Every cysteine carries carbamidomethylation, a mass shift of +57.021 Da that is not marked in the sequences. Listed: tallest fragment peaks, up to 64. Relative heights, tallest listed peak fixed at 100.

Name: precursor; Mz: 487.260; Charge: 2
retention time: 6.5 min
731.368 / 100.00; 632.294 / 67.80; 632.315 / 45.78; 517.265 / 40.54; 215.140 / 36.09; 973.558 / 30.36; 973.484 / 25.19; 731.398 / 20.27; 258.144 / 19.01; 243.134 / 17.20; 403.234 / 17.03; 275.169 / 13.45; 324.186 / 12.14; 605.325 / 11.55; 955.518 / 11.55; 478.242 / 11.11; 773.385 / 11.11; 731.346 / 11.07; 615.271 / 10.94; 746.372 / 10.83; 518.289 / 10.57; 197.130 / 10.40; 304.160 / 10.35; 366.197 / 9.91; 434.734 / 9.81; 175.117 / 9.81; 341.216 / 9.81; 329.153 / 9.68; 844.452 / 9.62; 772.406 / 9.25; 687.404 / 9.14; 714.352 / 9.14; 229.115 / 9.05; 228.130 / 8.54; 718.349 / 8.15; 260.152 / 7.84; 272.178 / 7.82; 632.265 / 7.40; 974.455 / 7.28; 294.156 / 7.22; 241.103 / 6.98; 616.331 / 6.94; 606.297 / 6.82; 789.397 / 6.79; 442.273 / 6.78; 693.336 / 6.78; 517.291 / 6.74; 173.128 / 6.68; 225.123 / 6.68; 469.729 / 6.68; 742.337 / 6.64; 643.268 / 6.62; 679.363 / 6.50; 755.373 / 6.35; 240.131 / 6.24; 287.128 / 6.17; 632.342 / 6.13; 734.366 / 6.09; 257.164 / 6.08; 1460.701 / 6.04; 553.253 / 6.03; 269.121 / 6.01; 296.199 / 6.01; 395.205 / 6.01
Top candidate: EIVDNVER [very likely]
Modifications: none
Chemical formula: C40H68N12O16
Backbone bonds with an ion: 7 of 7
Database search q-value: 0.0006
Organism: Strongyloides stercoralis
Fragment ions:
731.368 / 100.00 (y6); 632.294 / 67.80 (y5); 632.315 / 45.78 (none); 517.265 / 40.54 (y4); 215.140 / 36.09 (a2); 973.558 / 30.36 (none); 973.484 / 25.19 (none); 731.398 / 20.27 (none); 258.144 / 19.01 (none); 243.134 / 17.20 (b2); 403.234 / 17.03 (y3); 275.169 / 13.45 (none); 324.186 / 12.14 (b3-H2O); 605.325 / 11.55 (none); 955.518 / 11.55 (none); 478.242 / 11.11 (parent-H2O^2); 773.385 / 11.11 (none); 731.346 / 11.07 (none); 615.271 / 10.94 (y5-NH3); 746.372 / 10.83 (none); 518.289 / 10.57 (none); 197.130 / 10.40 (none); 304.160 / 10.35 (y2); 366.197 / 9.91 (none); 434.734 / 9.81 (none); 175.117 / 9.81 (y1); 341.216 / 9.81 (none); 329.153 / 9.68 (none); 844.452 / 9.62 (y7); 772.406 / 9.25 (none); 687.404 / 9.14 (none); 714.352 / 9.14 (y6-NH3); 229.115 / 9.05 (none); 228.130 / 8.54 (none); 718.349 / 8.15 (none); 260.152 / 7.84 (none); 272.178 / 7.82 (none); 632.265 / 7.40 (none); 974.455 / 7.28 (none); 294.156 / 7.22 (none); 241.103 / 6.98 (none); 616.331 / 6.94 (none); 606.297 / 6.82 (none); 789.397 / 6.79 (none); 442.273 / 6.78 (none); 693.336 / 6.78 (none); 517.291 / 6.74 (none); 173.128 / 6.68 (none); 225.123 / 6.68 (b2-H2O); 469.729 / 6.68 (none); 742.337 / 6.64 (none); 643.268 / 6.62 (none); 679.363 / 6.50 (none); 755.373 / 6.35 (none); 240.131 / 6.24 (none); 287.128 / 6.17 (none); 632.342 / 6.13 (none); 734.366 / 6.09 (none); 257.164 / 6.08 (none); 1460.701 / 6.04 (none); 553.253 / 6.03 (b5-H2O); 269.121 / 6.01 (none); 296.199 / 6.01 (none); 395.205 / 6.01 (none)

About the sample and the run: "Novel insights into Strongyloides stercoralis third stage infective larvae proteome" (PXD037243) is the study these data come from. The material is from Strongyloides stercoralis. Experimental condition: material: infective third-stage larvae (iL3); time: 3 days agar plate culture; extract: RapiGest SF in TEAB lysate, tryptic digest. Digestion enzyme: trypsin. Instrument used: TripleTOF 5600.